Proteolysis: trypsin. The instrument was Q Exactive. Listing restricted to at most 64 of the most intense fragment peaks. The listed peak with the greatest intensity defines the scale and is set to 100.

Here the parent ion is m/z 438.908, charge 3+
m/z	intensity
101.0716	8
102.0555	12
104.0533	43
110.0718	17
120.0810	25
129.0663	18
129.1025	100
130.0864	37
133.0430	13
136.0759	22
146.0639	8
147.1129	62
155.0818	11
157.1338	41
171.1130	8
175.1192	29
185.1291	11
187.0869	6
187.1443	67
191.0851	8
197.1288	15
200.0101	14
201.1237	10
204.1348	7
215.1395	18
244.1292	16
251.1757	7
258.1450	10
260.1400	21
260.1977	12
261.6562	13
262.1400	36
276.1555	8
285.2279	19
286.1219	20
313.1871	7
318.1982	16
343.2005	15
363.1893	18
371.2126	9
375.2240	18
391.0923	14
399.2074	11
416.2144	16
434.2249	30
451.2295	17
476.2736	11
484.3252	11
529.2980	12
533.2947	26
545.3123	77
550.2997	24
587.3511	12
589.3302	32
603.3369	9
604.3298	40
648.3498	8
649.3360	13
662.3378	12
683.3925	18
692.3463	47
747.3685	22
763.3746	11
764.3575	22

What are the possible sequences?
PSKPGMLAVATDK
Probability correct: 0.99

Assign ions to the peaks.
129.1025 is y1-H2O | 147.1129 is y1 | 104.0533 is imm M | 604.3298 is y6 | 130.0864 is y1-NH3 | 262.1400 is y2 | 434.2249 is y4 | 533.2947 is y5 | 286.1219 is internal-PGM | 363.1893 is y3 | 416.2144 is y4-H2O | 244.1292 is y2-H2O | 343.2005 is internal-AVAT | 399.2074 is internal-PGML | 258.1450 is y5-H2O++ | 313.1871 is b3

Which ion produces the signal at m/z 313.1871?
The peak at m/z 313.1871 comes from b3, that is, the first 3 residues (PSK), charge 1+.

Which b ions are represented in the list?
b3.